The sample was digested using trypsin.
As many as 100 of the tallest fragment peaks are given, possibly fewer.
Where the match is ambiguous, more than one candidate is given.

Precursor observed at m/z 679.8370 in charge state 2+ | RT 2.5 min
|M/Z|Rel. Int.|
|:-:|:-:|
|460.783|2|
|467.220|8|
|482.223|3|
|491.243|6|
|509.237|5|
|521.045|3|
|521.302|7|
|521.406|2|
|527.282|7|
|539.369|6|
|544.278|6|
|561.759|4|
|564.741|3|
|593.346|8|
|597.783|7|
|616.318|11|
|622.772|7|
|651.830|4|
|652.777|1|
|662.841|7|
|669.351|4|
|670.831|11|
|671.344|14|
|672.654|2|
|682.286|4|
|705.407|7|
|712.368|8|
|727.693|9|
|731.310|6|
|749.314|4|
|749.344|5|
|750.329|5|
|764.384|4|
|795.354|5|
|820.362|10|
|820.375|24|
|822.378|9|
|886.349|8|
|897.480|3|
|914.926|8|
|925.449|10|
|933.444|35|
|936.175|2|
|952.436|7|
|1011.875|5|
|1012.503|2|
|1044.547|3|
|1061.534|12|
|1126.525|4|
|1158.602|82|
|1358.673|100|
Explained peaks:
* 491.243 = y4+
* 749.344 = y6+
* 820.362 = y7+
* 933.444 = y8+
* 467.220 = y8++
* 1061.534 = y9+
* 1158.602 = y10+
* 731.310 = y6-H2O+
* 521.302 = b5-H2O+
* 597.783 = b11-H2O++
* 670.831 = precursor-H2O++
* 671.344 = precursor-NH3++
* 1358.673 = precursor+
Top candidate: EAPKLAEEQESK (confidence 0.99)
Mods: none
Chemical formula: C57H95N15O23
Backbone bonds with an ion: 6 of 11